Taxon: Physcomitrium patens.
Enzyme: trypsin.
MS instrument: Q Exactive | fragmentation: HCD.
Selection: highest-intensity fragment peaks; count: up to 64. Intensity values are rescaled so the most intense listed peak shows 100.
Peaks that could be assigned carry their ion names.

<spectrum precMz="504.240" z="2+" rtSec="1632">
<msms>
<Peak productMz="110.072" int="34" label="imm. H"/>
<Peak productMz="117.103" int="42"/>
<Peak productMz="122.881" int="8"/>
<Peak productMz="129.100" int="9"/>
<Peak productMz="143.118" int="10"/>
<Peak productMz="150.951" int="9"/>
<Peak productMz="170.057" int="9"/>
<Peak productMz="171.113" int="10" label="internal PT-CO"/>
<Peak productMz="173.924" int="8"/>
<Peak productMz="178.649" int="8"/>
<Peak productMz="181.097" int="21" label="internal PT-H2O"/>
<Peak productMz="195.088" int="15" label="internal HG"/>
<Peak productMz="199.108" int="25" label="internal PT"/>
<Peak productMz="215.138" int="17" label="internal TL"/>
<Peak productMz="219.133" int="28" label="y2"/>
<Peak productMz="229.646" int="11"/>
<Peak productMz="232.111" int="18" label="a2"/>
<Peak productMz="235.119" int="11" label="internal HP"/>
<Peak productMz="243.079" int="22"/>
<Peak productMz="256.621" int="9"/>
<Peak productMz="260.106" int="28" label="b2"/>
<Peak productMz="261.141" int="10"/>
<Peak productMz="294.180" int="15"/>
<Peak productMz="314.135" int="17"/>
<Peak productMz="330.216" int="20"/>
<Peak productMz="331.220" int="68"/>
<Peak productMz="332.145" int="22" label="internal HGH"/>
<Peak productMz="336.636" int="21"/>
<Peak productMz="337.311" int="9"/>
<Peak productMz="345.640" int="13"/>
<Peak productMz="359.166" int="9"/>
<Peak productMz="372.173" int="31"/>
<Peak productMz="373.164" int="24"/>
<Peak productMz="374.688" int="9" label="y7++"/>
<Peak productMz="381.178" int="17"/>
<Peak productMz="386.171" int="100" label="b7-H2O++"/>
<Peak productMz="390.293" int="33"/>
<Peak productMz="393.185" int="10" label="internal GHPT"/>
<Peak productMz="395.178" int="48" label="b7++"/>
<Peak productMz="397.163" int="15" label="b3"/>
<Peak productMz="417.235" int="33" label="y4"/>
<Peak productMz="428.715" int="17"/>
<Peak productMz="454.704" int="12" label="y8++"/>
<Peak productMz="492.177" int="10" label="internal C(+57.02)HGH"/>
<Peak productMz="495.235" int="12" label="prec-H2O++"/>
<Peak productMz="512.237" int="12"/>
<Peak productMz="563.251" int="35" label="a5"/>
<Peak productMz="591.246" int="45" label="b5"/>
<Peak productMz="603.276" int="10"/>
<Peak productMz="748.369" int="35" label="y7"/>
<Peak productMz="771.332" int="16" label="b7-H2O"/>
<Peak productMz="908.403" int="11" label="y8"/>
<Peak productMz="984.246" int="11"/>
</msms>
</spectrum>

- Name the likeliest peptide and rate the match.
  VC(+57.02)HGHPTLS
Estimated confidence: 98%

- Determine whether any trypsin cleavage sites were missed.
  The peptide contains none.

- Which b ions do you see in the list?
  b2, b3, b5 and b7.